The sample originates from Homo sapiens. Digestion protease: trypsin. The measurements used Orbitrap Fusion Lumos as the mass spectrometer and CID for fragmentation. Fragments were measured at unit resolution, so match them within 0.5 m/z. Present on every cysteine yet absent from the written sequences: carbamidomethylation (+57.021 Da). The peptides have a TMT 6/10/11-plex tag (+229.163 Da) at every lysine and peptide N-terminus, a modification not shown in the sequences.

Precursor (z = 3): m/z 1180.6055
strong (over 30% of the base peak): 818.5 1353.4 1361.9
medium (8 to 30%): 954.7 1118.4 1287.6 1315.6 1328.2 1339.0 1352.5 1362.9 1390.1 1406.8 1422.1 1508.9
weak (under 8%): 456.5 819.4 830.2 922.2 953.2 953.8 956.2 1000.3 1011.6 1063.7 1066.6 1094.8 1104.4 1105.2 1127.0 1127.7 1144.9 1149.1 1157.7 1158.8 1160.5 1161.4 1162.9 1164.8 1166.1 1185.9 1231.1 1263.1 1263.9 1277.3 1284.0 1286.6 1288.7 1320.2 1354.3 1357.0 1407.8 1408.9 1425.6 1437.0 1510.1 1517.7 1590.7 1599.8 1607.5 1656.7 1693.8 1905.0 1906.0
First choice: MLQTDPTARPTINELLNDEFFTSGYIPAR
Confidence: 0.90
Runners-up: none
Theoretical neutral mass: 3538.7969 Da
Precursor mass error: -0.6 ppm
Order not shown by the fragments: M1-D5, P6-R9, P10-L15, L16-D18, T22-R29
Fragment matches:
b5 818.5
b5 13C 819.4
b15²⁺ 956.2
y9 1011.6
b18-H2O²⁺ 1118.4
y20²⁺ 1149.1
y10 1158.8
y11 1287.6
y11 13C 1288.7
b21²⁺ 1339.0
y24²⁺ 1361.9